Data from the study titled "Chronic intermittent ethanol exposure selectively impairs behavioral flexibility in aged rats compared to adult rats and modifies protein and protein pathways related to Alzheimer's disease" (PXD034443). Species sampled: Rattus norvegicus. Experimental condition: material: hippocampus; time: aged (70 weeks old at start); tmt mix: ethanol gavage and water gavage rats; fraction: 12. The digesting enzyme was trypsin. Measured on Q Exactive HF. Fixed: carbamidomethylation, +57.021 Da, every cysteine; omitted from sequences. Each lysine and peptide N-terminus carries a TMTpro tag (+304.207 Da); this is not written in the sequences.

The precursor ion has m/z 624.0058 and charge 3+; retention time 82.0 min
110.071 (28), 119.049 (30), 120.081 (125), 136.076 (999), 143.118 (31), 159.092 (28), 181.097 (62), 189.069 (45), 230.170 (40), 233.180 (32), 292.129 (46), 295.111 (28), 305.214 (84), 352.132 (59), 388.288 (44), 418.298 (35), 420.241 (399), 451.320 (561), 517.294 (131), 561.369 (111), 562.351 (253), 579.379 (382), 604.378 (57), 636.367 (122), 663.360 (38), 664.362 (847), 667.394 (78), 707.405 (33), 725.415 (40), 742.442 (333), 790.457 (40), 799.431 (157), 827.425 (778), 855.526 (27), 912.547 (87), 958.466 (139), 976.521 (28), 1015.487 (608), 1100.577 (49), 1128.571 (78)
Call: DPFYMGLYQK - 99%
Modified residues: only the fixed ones
Molecular formula: C76[13C]14H134N14[15N]4O22S
Theoretical neutral mass: 1868.9992 Da
Mass error: -1.9 ppm
Share of listed intensity explained: 91%
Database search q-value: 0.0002
Organism: Rattus norvegicus
Measured neutral mass: 1868.996 Da
Explained peaks: Imm-Y (136.076); b3 (664.362); b4 (827.425); b6 (1015.487); y1 (451.320); b1 (420.241); y2 (579.379); y3 (742.442); y2-NH3 (562.351); a4 (799.431); b5 (958.466); b2 (517.294); Imm-F (120.081); a3 (636.367); y2-H2O (561.369); y5 (912.547); tag ion (305.214); b7 (1128.571); int. YMG (352.132); a7 (1100.577); int. YQ (292.129); int. MG (189.069); y3-NH3 (725.415); int. YM (295.111); y4 (855.526)